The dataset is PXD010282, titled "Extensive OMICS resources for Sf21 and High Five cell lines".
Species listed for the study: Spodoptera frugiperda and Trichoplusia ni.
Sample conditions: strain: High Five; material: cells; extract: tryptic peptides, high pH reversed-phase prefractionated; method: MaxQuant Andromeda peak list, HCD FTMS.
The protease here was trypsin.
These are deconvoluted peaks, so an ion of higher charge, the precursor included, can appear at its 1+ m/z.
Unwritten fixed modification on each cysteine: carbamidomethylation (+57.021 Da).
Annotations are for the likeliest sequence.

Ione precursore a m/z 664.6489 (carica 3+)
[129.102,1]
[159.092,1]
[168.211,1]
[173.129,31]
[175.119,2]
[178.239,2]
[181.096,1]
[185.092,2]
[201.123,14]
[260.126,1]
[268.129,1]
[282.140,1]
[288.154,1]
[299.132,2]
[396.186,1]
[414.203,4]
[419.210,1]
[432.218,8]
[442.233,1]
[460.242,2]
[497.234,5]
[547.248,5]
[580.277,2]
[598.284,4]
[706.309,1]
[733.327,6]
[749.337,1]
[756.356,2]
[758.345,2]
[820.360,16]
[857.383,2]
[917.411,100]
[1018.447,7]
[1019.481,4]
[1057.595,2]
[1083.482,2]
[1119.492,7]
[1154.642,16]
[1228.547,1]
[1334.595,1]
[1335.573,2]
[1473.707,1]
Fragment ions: 175.119 y1, 432.218 y3, 547.248 y4, 733.327 y5, 820.360 y6, 917.411 y7, 1018.447 y8, 1119.492 y9, 1334.595 y11, 201.123 b2, 288.154 b3, 460.242 b5, 414.203 y3-H2O, 758.345 y13-NH3++, 442.233 b5-H2O, 173.129 a2, 185.092 int(PS), 260.126 int(SAT), 159.092 W immonium
Best match: TVSATPTSQTTPSWDQER, probability 0.99
Modified residues: none
Elemental formula: C83H130N24O33
Monoisotopic mass: 1990.9232 Da
Error: +0.8 ppm
Intensity explained: 78%
Bond coverage: 12 of 17
Observed mass: 1990.925 Da